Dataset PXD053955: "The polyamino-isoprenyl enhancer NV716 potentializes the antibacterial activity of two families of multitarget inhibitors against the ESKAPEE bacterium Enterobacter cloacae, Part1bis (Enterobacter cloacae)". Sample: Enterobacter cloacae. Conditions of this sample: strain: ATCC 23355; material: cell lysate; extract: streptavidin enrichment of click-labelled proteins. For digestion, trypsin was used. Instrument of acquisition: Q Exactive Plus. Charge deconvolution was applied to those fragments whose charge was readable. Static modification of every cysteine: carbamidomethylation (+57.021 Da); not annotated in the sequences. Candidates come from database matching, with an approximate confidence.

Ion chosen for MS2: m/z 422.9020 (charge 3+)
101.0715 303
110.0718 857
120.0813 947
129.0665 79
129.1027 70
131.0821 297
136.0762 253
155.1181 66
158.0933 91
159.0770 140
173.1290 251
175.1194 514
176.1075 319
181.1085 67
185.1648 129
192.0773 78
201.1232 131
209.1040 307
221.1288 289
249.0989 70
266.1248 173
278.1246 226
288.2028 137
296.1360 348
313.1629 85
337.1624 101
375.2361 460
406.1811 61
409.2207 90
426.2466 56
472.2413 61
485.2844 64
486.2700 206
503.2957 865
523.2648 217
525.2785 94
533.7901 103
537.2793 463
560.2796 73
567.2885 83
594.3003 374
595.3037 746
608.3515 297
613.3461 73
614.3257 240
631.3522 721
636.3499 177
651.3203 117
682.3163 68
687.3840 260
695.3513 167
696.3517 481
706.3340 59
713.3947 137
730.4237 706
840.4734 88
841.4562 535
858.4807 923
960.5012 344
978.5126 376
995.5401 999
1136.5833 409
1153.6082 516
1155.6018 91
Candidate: LSAHQVQQSLR, probability 99%
Modified residues: none
Precursor mass error: +0.1 ppm
Backbone bonds with an ion: 10 of 10
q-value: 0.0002
Observed mass: 1265.684 Da
Order not fixed by the main ion series: none
Interpreted peaks:
175.12	y1+
288.20	y2+
375.24	y3+
503.30	y4+
631.35	y5+
730.42	y6+
858.48	y7+
995.54	y8+
533.79	y9++
1153.61	y10+
201.12	b2+
409.22	b4+
537.28	b5+
636.35	b6+
158.09	y1-NH3+
485.28	y4-H2O+
486.27	y4-NH3+
613.35	y5-H2O+
614.33	y5-NH3+
713.39	y6-NH3+
840.47	y7-H2O+
841.46	y7-NH3+
978.51	y8-NH3+
525.28	y9-NH3++
1136.58	y10-NH3+
173.13	a2+
608.35	a6+
131.08	int. SA-CO
159.08	int. SA
181.11	int. AH-CO
209.10	int. AH
266.12	int. HQ
278.12	int. SAH-H2O
296.14	int. SAH
337.16	int. AHQ
101.07	imm Q
110.07	imm H